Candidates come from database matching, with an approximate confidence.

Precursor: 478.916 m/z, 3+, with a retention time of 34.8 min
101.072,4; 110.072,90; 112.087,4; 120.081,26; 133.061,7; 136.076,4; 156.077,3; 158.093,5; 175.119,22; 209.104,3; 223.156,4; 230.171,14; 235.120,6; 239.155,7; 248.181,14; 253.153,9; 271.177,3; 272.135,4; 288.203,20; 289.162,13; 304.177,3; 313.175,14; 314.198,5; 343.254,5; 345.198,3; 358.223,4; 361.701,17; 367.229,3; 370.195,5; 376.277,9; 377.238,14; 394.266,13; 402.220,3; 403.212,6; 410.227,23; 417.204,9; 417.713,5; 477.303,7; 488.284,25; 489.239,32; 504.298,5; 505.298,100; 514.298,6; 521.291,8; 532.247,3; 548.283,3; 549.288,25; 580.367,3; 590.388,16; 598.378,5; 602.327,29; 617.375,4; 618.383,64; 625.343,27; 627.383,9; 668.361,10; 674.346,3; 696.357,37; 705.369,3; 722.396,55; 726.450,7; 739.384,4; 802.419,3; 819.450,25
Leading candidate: [TMT6plex]-DGFFHIAENR
Probability: 0.99
Modified residues: a TMT 6/10/11-plex tag on the N-terminus; Theoretical neutral mass: 1433.7255 Da; Bonds covered: 8 of 9
Peak assignments:
101.072,4 <unknown>; 110.072,90 <immonium H>; 112.087,4 <immonium R-NH3>; 120.081,26 <immonium F>; 133.061,7 <unknown>; 136.076,4 <unknown>; 156.077,3 <unknown>; 158.093,5 <y1-NH3>; 175.119,22 <y1>; 209.104,3 <unknown>; 223.156,4 <unknown>; 230.171,14 <intact tag>; 235.120,6 <unknown>; 239.155,7 <unknown>; 248.181,14 <unknown>; 253.153,9 <unknown>; 271.177,3 <unknown>; 272.135,4 <y2-NH3>; 288.203,20 <unknown>; 289.162,13 <y2>; 304.177,3 <unknown>; 313.175,14 <unknown>; 314.198,5 <unknown>; 343.254,5 <unknown>; 345.198,3 <b1>; 358.223,4 <unknown>; 361.701,17 <unknown>; 367.229,3 <unknown>; 370.195,5 <y6^2>; 376.277,9 <unknown>; 377.238,14 <unknown>; 394.266,13 <unknown>; 402.220,3 <b2>; 403.212,6 <unknown>; 410.227,23 <unknown>; 417.204,9 <unknown>; 417.713,5 <unknown>; 477.303,7 <unknown>; 488.284,25 <unknown>; 489.239,32 <y4>; 504.298,5 <unknown>; 505.298,100 <unknown>; 514.298,6 <unknown>; 521.291,8 <a3>; 532.247,3 <unknown>; 548.283,3 <unknown>; 549.288,25 <b3>; 580.367,3 <unknown>; 590.388,16 <unknown>; 598.378,5 <unknown>; 602.327,29 <y5>; 617.375,4 <unknown>; 618.383,64 <unknown>; 625.343,27 <unknown>; 627.383,9 <unknown>; 668.361,10 <a4>; 674.346,3 <unknown>; 696.357,37 <b4>; 705.369,3 <unknown>; 722.396,55 <unknown>; 726.450,7 <unknown>; 739.384,4 <y6>; 802.419,3 <unknown>; 819.450,25 <unknown>
Likely also present: [TMT6plex]-FQIPPHAELR (3+), giving 288.20 is y2 | 488.28 is y4 | 505.30 is b2 | 618.38 is b3 | 625.34 is y5 | 722.40 is y6 | 819.45 is y7

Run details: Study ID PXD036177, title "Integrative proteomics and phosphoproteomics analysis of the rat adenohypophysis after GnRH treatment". The material is from Rattus norvegicus. Adenohypophysis lysed in 8 M urea, reduced, alkylated, trypsin digested, TMT labelled, high-pH reverse-phase fractionated, IMAC phosphopeptide enrichment; EASY-nLC 1200 nanoLC coupled to Q Exactive HF-X, DDA, MaxQuant. Recorded for this sample: material: adenohypophysis; multiplexed conditions: negative control and GnRH (gonadorelin) treated. Digest: trypsin. Fragmentation by HCD.